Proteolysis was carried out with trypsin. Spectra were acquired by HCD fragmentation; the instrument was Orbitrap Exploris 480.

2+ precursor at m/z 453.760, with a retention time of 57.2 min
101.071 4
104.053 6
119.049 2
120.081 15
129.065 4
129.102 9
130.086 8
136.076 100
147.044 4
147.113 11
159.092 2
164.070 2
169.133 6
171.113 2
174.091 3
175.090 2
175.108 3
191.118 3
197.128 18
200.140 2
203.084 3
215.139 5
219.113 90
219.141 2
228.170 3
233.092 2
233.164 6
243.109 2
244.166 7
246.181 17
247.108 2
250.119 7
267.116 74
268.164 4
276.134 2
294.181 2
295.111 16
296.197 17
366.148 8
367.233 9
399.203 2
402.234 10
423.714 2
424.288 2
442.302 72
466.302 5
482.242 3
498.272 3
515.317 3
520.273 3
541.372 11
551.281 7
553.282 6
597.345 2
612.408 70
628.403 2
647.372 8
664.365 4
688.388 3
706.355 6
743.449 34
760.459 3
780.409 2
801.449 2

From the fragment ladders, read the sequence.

Taking the precursor at m/z 453.760 with its charge of 2+, we get a neutral mass of 905.505 Da.

In the y series, reading runs from the C-terminus and begins at water plus a proton (19.018):
y1 147.113: +128.095 = K
y2 246.181: +99.068 = V
y4 442.302: +196.121 = maybe P + V; order not shown
y5 541.372: +99.070 = V
y6 612.408: +71.036 = A
y7 743.449: +131.041 = M
MH+ minus the last y ion: 163.06 = Y

b series read N-terminus first; origin at a proton (1.007):
b2 295.111: +294.104 = maybe F + M(+15.99), or M + Y; order not shown
b3 366.148: +71.037 = A

Sequence with mass gaps: YMAV<196.121>VK.

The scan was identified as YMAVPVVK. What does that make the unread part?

- PV: calculated 196.121, observed 196.121
Peptide mass: 905.504 Da (calculated).

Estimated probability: 99%
Peak labels: 147.113 y1, 246.181 y2, 442.302 y4, 541.372 y5, 612.408 y6, 743.449 y7, 295.111 b2, 366.148 b3, 129.102 y1-H2O, 130.086 y1-NH3, 228.170 y2-H2O, 267.116 a2, 169.133 int VP-CO, 171.113 int AV, 175.090 int MA-CO, 197.128 int VP, 203.084 int MA, 268.164 int AVP, 296.197 int VPV, 367.233 int AVPV, 399.203 int MAVP, 104.053 imm(M), 136.076 imm(Y)
Apparently also in the isolation window: GANIAGFMK, 2+, precursor 454.74. Ions: 129.065 b2, 243.109 b3, 482.242 y4, 553.282 y5, 780.409 y7